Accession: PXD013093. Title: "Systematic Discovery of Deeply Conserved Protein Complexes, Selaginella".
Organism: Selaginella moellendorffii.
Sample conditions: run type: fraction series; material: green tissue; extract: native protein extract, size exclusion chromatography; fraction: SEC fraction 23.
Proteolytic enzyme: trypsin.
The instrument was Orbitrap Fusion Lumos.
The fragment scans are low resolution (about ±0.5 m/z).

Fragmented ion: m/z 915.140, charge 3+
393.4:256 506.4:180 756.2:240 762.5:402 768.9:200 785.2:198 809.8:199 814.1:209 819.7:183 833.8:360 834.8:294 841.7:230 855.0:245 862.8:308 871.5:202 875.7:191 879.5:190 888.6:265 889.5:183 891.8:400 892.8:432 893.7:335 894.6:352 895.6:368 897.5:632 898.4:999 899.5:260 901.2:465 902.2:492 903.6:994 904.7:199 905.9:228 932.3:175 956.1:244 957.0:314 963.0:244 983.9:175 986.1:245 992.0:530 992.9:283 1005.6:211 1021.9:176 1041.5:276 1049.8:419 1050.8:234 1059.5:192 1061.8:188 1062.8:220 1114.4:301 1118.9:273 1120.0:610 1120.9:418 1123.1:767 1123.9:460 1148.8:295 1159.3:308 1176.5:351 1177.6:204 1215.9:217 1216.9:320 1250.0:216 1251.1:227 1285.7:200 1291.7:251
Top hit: ASELVYVAEGTISAGFVDTNNVLFAR 90%
PTMs: none
Cleavages seen: 12 of 25
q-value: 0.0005
Organism: Selaginella moellendorffii
Order taken from the database: A1-V5, A8-E9, G10-I12, S13-F16, N20-V22, A25-R26
Annotation: 393.4: y3, 506.4: y4, 756.2: y14++, 762.5: b7, 833.8: y7, 891.8: y17++, 905.9: b18++, 956.1: y18++ or b19++, 992.0: y19++, 1041.5: y20++, 1049.8: y9, 1050.8: y9 isotope, 1120.0: b22++, 1123.1: y21++, 1148.8: y10, 1176.5: b23++, 1215.9: b12-H2O, 1250.0: b24++